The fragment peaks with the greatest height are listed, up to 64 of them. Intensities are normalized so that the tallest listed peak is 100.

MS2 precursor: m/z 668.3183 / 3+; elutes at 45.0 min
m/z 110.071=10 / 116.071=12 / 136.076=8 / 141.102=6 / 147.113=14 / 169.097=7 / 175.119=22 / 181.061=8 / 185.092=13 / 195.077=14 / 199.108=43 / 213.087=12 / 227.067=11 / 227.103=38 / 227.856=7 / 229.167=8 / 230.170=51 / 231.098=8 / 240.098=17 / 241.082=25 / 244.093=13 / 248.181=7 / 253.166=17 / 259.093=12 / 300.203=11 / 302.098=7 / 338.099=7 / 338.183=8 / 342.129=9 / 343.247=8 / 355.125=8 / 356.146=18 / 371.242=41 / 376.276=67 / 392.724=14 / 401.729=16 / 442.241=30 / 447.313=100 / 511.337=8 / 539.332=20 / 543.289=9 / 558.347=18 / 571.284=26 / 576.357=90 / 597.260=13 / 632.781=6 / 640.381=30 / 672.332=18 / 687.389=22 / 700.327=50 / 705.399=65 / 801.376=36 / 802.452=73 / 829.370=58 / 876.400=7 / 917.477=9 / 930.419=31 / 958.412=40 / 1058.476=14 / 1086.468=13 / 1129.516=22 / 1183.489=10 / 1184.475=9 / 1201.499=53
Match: LRGDEEEEQDPEEAK[TMT6plex], probability 99%
Chemical formula: C79[13C]4H132N21[15N]O35
Calculated monoisotopic mass: 2001.9330 Da
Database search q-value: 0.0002
Precursor neutral mass: 2001.933 Da
Residues the ladder does not order: L1-D4
Identified fragments:
y1	376.276
y2	447.313
y3	576.357
y4	705.399
y5	802.452
y5²⁺	401.729
y6	917.477
b4	442.241
b5	571.284
b6	700.327
b7	829.370
b8	958.412
b9	1086.468
b10	1201.499
y3-H2O	558.347
y4-H2O	687.389
y5-H2O²⁺	392.724
b2-NH3	253.166
b10-H2O	1183.489
b10-NH3	1184.475
a5	543.289
a6	672.332
a7	801.376
a8	930.419
a9	1058.476
internal-DP-CO	185.092
internal-PE-CO	199.108
internal-DP	213.087
internal-PE	227.103
internal-EE-CO	231.098
internal-EE-H2O	241.082
internal-QD	244.093
internal-EE	259.093
internal-GDE	302.098
internal-DPE	342.129
internal-PEE	356.146
tag ion	230.170

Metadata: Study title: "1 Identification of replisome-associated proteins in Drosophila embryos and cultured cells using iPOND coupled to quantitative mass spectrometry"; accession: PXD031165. The sample analysed here came from Drosophila melanogaster. The sample: extract: iPOND streptavidin pull-down of EdU-labelled nascent chromatin; multiplexed conditions: EdU pulse and thymidine chase replicates. Enzyme used for proteolysis: trypsin. The data were collected using HCD fragmentation.